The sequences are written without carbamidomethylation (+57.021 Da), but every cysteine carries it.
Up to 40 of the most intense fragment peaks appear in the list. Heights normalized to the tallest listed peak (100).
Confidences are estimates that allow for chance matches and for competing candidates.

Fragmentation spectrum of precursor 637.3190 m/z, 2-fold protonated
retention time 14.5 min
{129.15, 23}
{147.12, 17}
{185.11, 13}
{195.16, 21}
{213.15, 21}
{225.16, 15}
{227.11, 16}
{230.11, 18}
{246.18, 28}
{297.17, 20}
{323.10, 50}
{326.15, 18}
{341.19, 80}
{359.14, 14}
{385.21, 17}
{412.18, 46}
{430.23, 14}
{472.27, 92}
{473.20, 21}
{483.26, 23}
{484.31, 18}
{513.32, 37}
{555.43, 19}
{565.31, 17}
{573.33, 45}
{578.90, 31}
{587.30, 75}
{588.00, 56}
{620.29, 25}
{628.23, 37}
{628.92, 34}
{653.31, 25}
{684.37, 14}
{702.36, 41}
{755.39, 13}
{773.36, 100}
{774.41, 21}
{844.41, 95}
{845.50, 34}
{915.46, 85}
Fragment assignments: 147.12: y1 +K, 246.18: y2 +V, 472.27: y4 +PE, 573.33: y5 +T, 702.36: y6 +E, 773.36: y7 +A, 844.41: y8 +A, 915.46: y9 +A, 359.14: b3 +ETQ, 684.37: y6-H2O, 755.39: y7-H2O, 412.18: b4-H2O
Leading candidate: ETQAAAETPEVK 0.99
Modifications: none
Elemental formula: C53H88N14O22
Cleavages seen: 8 of 11
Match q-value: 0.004
Neutral mass: 1272.623 Da
Peptide ends: one end was not made by the enzyme
Stretches of unproven order: E1-Q3, P9-E10

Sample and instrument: The biological material was derived from Sus scrofa domesticus. Extracellular vesicles isolated by differential ultracentrifugation and 0.22 µm filtration; lysed in 8 M urea, trypsin digested; nano-LC C18 75 min gradient on UltiMate 3000 coupled to Orbitrap Fusion Lumos, positive mode, data-dependent acquisition. Experimental condition: strain: Duroc; material: seminal plasma extracellular vesicles; method: nano-LC C18, Orbitrap Fusion Lumos, positive mode, data-dependent acquisition. The protease used was trypsin. Fragmentation method: HCD.